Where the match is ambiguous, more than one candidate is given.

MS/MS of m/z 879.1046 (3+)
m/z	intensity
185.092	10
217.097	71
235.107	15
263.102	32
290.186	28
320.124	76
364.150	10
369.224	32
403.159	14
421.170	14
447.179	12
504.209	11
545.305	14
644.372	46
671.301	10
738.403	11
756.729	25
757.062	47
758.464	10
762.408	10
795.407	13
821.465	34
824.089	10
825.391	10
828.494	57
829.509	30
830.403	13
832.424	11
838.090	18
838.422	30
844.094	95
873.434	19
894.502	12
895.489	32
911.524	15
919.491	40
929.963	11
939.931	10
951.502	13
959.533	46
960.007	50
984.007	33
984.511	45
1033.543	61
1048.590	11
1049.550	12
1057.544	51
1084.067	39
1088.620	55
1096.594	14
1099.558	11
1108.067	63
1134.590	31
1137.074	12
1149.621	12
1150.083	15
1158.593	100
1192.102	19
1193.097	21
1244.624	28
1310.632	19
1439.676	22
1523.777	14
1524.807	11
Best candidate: [Carbamidomethyl]-FDTTFESARPTQTHMALVQLER
Posterior probability: 65%
Next best: FD[Carbamidomethyl]TTFESARPTQTHMALVQLER (25%)
Protein match: NAD-dependent protein deacylase sirtuin-6 (SIRT6, Q8N6T7)
Location: 82-103
Organism: Homo sapiens
Observed mass: 2634.292 Da
Fragment ions (first sequence): 320.124 is b2 | 364.150 is internal FES | 403.159 is b3-H2O | 421.170 is b3 | 504.209 is b4-H2O | 545.305 is y4 | 644.372 is y5 | 762.408 is y13(2+) | 828.494 is y7 | 873.434 is prec-NH3(3+) | 919.491 is y16(2+) | 939.931 is b16(2+) | 959.533 is y8 | 984.007 is y17(2+) | 984.511 is y17(2+)+i | 1057.544 is y18(2+) | 1096.594 is y9 | 1099.558 is y19-NH3(2+) | 1108.067 is y19(2+) | 1150.083 is y20-NH3(2+) | 1158.593 is y20(2+)

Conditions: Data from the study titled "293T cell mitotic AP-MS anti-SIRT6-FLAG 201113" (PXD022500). The analysed material came from Homo sapiens. Sample details: strain: HEK293T; material: cells; treatment: paclitaxel (mitotic arrest); time: mitosis; medium: DMEM with 10% fetal bovine serum; extract: anti-FLAG immunoprecipitation, in-gel digest. The protease used was trypsin. Instrument: Q Exactive HF, HCD.